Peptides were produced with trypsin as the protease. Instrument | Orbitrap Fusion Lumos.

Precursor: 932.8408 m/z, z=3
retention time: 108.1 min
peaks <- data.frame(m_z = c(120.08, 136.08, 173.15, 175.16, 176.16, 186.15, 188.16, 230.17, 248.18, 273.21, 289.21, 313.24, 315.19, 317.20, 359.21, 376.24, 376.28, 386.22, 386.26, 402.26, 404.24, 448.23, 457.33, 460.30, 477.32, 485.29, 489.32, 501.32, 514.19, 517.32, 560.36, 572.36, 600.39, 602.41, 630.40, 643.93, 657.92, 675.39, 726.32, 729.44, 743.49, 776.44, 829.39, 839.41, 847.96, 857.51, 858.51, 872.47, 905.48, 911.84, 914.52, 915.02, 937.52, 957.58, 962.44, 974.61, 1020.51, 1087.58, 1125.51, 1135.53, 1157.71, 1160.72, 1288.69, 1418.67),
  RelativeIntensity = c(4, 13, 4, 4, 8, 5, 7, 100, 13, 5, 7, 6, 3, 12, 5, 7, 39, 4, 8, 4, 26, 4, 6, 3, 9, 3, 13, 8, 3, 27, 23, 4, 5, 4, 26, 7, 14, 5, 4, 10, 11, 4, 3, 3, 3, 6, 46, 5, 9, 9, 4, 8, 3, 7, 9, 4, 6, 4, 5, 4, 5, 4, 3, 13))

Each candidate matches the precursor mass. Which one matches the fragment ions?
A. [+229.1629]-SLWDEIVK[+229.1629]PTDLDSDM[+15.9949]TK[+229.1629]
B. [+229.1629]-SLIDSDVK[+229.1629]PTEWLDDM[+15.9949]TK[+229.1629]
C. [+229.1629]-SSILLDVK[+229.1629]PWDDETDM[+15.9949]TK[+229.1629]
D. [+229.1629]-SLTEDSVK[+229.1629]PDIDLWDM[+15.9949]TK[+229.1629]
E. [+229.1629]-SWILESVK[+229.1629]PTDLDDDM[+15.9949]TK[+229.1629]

Answer: C ([+229.1629]-SSILLDVK[+229.1629]PWDDETDM[+15.9949]TK[+229.1629]). A count of matched b and y ions gives 3 for A, 3 for B, 11 for C, 3 for D and 4 for E.

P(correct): 0.99
Fragment annotation:
whole tag: 230.17
b6: 858.51
y1: 376.28
b3: 517.32
b4: 630.40
b2: 404.24
y3-CH4SO: 560.36
b8++: 657.92
a3: 489.32
y10-CH4SO: 1418.67
b1: 317.20
b5: 743.49
y2: 477.32
y6-CH4SO: 905.48
b12++ 13C: 915.02
b7: 957.58
a2: 376.24
a1: 289.21
y7-CH4SO: 1020.51
y4-CH4SO: 675.39
y5-CH4SO: 776.44
b12++: 914.52
b2-H2O: 386.22
y8-CH4SO: 1135.53
internal DVK[+229.1629]: 572.36
a4: 602.41
y2-NH3: 460.30
internal PWDD: 514.19